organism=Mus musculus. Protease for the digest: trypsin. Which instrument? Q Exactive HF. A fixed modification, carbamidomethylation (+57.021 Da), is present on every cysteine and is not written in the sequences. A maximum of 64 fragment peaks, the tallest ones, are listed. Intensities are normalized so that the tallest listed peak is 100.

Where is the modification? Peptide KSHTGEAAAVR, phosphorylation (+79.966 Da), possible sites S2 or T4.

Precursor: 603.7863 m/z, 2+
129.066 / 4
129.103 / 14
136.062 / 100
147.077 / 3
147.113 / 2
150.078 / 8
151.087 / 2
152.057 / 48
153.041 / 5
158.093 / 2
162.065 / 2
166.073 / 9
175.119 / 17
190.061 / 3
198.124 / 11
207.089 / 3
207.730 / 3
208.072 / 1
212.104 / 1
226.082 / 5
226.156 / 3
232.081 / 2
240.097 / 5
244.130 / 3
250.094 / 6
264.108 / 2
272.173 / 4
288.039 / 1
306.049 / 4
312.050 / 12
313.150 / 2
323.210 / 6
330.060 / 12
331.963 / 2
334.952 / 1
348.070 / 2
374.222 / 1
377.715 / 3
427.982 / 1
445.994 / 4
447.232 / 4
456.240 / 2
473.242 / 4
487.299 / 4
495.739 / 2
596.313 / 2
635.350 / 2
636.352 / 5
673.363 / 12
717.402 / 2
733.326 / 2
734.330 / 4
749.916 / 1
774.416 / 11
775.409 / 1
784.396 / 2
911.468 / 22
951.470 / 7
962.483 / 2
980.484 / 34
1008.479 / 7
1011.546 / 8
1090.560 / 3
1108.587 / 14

Fits S2, not T4: y9^2 at 456.240, y8 at 774.416 and y9 at 911.468. The site of modification is S2; the peptide is KS[Phospho]HTGEAAAVR.

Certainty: 99%
Fragment ions: 980.484 -> y10-H3PO4, 911.468 -> y9, 175.119 -> y1, 673.363 -> y7, 774.416 -> y8, 198.124 -> b2-H3PO4, 447.232 -> y9-H2O^2, 487.299 -> y5, 158.093 -> y1-NH3, 456.240 -> y9^2